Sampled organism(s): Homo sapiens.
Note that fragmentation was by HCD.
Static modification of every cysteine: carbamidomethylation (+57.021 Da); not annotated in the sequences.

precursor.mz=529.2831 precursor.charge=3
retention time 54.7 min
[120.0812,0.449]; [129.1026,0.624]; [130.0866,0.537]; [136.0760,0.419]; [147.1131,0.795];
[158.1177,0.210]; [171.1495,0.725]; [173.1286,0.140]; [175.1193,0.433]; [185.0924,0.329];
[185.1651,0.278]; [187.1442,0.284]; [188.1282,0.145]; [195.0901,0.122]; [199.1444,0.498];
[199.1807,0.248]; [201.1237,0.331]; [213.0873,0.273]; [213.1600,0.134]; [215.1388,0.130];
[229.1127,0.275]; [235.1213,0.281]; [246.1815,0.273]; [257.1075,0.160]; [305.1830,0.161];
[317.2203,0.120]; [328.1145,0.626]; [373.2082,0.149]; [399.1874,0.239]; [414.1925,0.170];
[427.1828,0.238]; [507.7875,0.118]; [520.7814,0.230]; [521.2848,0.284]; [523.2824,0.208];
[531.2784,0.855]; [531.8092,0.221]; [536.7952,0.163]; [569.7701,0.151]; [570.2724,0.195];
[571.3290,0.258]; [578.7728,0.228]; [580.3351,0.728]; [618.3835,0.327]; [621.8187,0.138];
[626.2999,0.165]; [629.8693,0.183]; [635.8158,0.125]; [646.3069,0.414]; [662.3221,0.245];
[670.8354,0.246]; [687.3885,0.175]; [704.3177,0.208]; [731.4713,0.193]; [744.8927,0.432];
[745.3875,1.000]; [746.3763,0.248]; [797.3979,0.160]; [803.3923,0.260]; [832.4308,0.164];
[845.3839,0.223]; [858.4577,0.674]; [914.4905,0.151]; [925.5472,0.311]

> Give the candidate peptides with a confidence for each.
1. PDDVPHGHITSLAVK (prob. 99%)

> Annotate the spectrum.
129.1026 = y(1)-H2O+; 130.0866 = y(1)-NH3+; 147.1131 = y(1)+; 185.0924 = a(2)+; 213.0873 = b(2)+; 246.1815 = y(2)+; 317.2203 = y(3)+; 328.1145 = b(3)+; 373.2082 = int TSLA; 399.1874 = a(4)+; 427.1828 = b(4)+; 523.2824 = parent-H2O+++; 531.8092 = y(10)++; 569.7701 = b(11)-H2O++; 570.2724 = b(11)-H2O++ isotope; 571.3290 = y(11)-H2O++; 578.7728 = b(11)++; 580.3351 = y(11)++; 618.3835 = y(6)+; 629.8693 = y(12)++; 670.8354 = b(13)++; 687.3885 = y(13)++; 731.4713 = y(7)+; 744.8927 = y(14)++; 925.5472 = y(9)+

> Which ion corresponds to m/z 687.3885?
At m/z 687.3885: y(13)++, corresponding to the last 13 residues (DVPHGHITSLAVK), charge 2+.

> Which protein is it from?
N-alpha-acetyltransferase 10 (NAA10, P41227), residues 64 to 78 (other genes whose proteins hold it: 1).

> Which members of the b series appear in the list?
b2, b3, b4, b11 and b13.

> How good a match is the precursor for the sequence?
m/z calculated: 529.2826. Resulting error: +0.9 ppm.